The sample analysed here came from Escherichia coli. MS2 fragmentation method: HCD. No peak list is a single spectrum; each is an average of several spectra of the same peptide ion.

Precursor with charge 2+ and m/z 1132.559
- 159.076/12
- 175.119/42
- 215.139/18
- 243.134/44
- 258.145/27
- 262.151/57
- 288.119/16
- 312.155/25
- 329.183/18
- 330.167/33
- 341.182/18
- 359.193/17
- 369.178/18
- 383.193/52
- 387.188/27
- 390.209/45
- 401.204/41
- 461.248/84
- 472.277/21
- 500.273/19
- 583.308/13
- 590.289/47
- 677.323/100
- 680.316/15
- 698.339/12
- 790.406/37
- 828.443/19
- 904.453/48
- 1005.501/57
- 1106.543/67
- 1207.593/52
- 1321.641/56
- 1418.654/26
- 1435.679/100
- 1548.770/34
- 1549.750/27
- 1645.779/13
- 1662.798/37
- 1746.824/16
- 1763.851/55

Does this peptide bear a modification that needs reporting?
The answer is yes: carbamylation on S3.

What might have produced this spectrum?
LSS[Carbamyl]AVTNLNNTTTNLSEAQSR [99%]

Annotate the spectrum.
- y6+, 677.323
- y13+, 1435.679
- y4+, 461.248
- y10+, 1106.543
- y2+, 262.151
- y9+, 1005.501
- y12+, 1321.641
- y16+, 1763.851
- y11+, 1207.593
- y8+, 904.453
- y5+, 590.289
- y3+, 390.209
- y1+, 175.119
- internal LSEA, 401.204
- y7+, 790.406
- y15+, 1662.798
- y14+, 1548.770
- internal LSE, 330.167
- y14+ M+1, 1549.750
- y13-NH3+, 1418.654
- internal LSE-H2O, 312.155
- internal TNL, 329.183
- internal SEA, 288.119
- y16-NH3+, 1746.824
- y15-NH3+, 1645.779